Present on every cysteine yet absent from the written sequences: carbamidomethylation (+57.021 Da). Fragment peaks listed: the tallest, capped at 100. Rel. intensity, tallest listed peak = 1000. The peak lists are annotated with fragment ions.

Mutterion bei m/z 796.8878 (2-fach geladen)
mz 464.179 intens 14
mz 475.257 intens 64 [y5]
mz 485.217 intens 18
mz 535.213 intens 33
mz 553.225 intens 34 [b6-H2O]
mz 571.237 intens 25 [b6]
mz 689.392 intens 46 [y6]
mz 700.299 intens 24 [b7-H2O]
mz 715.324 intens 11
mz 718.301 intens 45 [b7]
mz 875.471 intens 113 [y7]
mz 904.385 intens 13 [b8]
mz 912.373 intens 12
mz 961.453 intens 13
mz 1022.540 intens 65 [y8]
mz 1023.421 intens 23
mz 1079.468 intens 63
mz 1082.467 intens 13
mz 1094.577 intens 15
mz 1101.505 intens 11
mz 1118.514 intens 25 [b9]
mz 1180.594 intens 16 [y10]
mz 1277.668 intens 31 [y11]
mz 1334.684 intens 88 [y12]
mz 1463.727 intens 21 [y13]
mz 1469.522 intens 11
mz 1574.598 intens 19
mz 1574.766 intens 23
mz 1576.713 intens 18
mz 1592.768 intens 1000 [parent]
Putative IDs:
1) EEGPSAFWK(+86.04)GTAAR [fairly high]
Molecular formula: C71H105N19O23
Monoisotopic mass: 1591.7631 Da
Explained intensity: 84%
Bond coverage: 8 of 13
Precursor neutral mass: 1591.761 Da
Order not shown by the fragments: S5-A6, G10-R14

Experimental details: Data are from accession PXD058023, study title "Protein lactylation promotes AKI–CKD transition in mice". Organism(s): Mus musculus. Conditions of this sample: material: kidney. Proteolysis was carried out with trypsin. Measured on timsTOF Pro. Fragments with a clear isotope pattern were recalculated as singly charged ions.